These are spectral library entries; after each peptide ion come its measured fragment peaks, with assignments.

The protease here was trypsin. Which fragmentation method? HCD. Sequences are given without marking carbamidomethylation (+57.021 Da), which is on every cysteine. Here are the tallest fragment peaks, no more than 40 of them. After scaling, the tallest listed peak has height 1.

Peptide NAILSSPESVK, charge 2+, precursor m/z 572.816
120.081  0.60
129.103  0.43 "y1-H2O"
130.066  0.15
130.086  0.18 "y1-NH3"
136.076  0.66
141.066  0.14
147.113  0.45 "y1"
158.093  0.23 "a2"
159.093  0.15
169.061  0.33 "b2-NH3"
171.077  0.14
186.088  0.33 "b2"
189.088  0.15
200.139  0.33
217.082  0.15
221.129  0.15
249.161  0.15
251.103  0.22
251.151  0.13
258.146  0.19
276.158  0.18
284.088  0.26
299.172  0.24 "b3"
320.126  0.12
339.131  0.12
367.125  0.28
385.135  0.35
449.171  0.13
477.199  0.27
486.200  0.13
494.226  0.30
559.309  0.15 "y5"
595.273  1.00
733.375  0.28 "y7"
742.345  0.69
843.393  0.19
846.457  0.31 "y8"
958.424  0.14
959.538  0.12 "y9"
1015.442  0.12
ID confidence: 99%

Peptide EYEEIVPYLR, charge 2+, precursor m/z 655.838
136.076  0.98 "imm Y"
143.118  0.33
147.113  0.32
149.075  0.15
159.092  0.38
171.113  0.25
175.120  0.30 "y1"
199.182  0.14
201.088  0.14
215.140  0.41 "internal EI-CO"
228.135  0.13
241.083  0.19 "internal EE-H2O"
243.134  0.55 "internal EI"
246.157  0.19
247.108  0.40
259.093  0.37 "internal EE"
265.119  0.54 "a2"
275.102  0.20 "b2-H2O"
292.079  0.16
293.114  0.15 "b2"
310.178  0.30
404.145  0.18 "b3-H2O"
458.263  0.47
503.261  0.14
533.191  0.14 "b4-H2O"
548.320  1.00 "y4"
560.281  0.73
571.351  0.12
647.392  0.54 "y5"
659.349  0.41
700.394  0.16
760.474  0.39 "y6"
813.487  0.14
822.415  0.14
823.414  0.28
862.445  0.12
889.515  0.35 "y7"
942.512  0.15
1018.560  0.37 "y8"
1142.544  0.15
ID confidence: 99%